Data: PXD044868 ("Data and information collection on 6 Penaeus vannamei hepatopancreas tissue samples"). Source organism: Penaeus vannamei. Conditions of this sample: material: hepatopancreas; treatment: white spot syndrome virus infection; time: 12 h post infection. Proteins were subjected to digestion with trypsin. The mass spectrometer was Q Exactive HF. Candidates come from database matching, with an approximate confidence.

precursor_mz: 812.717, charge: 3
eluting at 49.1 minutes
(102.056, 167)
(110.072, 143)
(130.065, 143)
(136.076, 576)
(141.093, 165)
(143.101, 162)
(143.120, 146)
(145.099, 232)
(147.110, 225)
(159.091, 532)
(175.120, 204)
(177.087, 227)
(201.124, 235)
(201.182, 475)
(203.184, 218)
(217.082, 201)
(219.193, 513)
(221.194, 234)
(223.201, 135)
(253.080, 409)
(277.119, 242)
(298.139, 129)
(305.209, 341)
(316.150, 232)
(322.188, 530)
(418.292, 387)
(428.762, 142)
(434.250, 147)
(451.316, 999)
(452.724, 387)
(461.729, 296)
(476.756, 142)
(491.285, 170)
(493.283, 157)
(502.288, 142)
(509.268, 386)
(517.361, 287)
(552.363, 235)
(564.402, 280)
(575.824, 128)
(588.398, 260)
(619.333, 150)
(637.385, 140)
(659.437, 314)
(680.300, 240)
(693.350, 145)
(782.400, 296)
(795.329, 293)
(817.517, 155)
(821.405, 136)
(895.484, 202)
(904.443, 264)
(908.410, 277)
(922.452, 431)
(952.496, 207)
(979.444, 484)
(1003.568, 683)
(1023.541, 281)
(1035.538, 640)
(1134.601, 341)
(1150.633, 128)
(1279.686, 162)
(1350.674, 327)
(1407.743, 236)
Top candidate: (+304.21)-EQGYLGAM(+15.99)TWAIDQDDFR
P(correct): 99%
Formula: C100[13C]7H158N27[15N]O35S
Theoretical neutral mass: 2435.1370 Da
Share of listed intensity explained: 26%
Bond coverage: 12 of 17
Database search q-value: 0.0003
Measured neutral mass: 2435.129 Da
Order not fixed by the main ion series: Q2-G3, M8-W10, Q14-D16
Fragment annotation: {"102.056": "Imm-E", "136.076": "Imm-Y", "159.091": "Imm-W", "175.120": "y1", "322.188": "y2", "434.250": "b1", "619.333": "b3", "680.300": "y5", "782.400": "b4", "795.329": "y6", "895.484": "b5", "908.410": "y7", "952.496": "b6", "979.444": "y8", "1023.541": "b7"}